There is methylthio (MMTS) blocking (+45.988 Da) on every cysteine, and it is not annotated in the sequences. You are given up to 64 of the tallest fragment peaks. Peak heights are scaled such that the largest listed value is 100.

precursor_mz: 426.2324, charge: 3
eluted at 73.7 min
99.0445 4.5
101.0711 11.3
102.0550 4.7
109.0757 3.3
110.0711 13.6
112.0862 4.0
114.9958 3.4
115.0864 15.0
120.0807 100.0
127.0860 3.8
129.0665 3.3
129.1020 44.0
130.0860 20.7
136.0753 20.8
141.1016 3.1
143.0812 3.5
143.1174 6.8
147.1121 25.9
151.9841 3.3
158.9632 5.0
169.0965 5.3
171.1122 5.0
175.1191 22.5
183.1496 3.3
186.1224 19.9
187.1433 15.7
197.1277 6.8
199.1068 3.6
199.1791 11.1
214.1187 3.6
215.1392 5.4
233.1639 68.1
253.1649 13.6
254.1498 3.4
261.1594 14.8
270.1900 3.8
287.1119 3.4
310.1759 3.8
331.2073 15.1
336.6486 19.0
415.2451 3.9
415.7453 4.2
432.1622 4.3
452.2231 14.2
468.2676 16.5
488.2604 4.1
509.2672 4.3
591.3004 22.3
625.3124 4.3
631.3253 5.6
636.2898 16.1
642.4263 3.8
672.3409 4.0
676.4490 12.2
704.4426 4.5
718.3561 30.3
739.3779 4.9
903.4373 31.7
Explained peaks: 175.1191 y1+, 331.2073 y3+, 468.2676 y4+, 631.3253 y5+, 718.3561 y6+, 903.4373 y8+, 452.2231 y8++, 261.1594 b2+, 233.1639 a2+, 143.1174 int IG-CO, 171.1122 int IG, 101.0711 Imm-Q, 110.0711 Imm-H, 112.0862 Imm-R-NH3, 120.0807 Imm-F, 136.0753 Imm-Y
Top candidate: IFIGQSYHGVR (confidence 99%)
Modified residues: none
Monoisotopic mass: 1275.6724 Da
Mass error: +2.3 ppm
Matched intensity: 52%
Cleavages seen: 7 of 10
Protein match: Uncharacterized trans-sulfuration enzyme YHR112C (YHR112C, P38716)
Position in protein: 101-111
Protein's organism: Saccharomyces cerevisiae
Residues the ladder does not order: I1-F2, G4-Q5, G9-V10

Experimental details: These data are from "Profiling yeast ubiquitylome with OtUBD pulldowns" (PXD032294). Origin (species): Saccharomyces cerevisiae. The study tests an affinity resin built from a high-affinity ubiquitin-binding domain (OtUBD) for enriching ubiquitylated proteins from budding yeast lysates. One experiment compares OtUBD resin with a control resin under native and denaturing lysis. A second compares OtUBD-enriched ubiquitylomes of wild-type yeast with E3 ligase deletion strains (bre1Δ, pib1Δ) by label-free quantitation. Conditions of this sample: material: whole cell lysate, affinity pulldown eluate; medium: YPD; time: mid-exponential phase. For digestion, trypsin was used. Instrument used: Q Exactive.